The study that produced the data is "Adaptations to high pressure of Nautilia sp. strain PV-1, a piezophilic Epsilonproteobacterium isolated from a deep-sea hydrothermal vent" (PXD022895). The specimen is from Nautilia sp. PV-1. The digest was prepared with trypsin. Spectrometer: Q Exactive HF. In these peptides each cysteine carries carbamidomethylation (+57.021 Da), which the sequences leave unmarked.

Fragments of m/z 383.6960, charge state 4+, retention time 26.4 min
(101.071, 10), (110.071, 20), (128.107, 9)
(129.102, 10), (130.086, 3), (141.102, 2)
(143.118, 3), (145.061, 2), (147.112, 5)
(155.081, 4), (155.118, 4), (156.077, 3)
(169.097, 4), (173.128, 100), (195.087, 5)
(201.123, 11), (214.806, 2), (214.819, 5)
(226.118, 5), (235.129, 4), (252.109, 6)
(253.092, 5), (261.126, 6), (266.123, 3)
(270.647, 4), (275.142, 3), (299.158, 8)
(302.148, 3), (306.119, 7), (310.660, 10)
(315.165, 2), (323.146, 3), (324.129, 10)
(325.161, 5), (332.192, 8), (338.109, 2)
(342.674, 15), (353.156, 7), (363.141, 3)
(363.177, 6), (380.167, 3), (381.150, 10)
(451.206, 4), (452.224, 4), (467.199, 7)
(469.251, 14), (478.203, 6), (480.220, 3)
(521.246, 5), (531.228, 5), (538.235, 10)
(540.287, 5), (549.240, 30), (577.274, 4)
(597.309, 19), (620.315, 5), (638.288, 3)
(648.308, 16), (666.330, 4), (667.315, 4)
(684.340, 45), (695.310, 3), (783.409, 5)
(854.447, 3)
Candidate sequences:
1) TVADHGPAVSGAHNAK (0.99)
Calculated mass: 1530.7539 Da
Share of listed intensity explained: 68%
Precursor neutral mass: 1530.755 Da
What each peak is:
ion	m/z
a2+	173.128
y7+	684.340
H immonium	110.071
y6+	597.309
y7++	342.674
y4+	469.251
b2+	201.123
internal ADHG	381.150
internal ADH	324.129
y1-H2O+	129.102
y3+	332.192
y6++	299.158
internal SGAH	353.156
internal HN	252.109
internal HGPA	363.177
internal GPA	226.118
y5+	540.287
y1+	147.112
internal HG	195.087
internal DH	253.092
y8+	783.409
y14++	666.330
y4++	235.129
internal GP	155.081
internal PA	169.097
y4-NH3+	452.224
y5++	270.647
y7-NH3+	667.315
y1-NH3+	130.086
y9+	854.447
internal GAHN	380.167
internal AHN	323.146
internal GAH	266.123
y3-NH3+	315.165
internal PA-CO	141.102
internal SG	145.061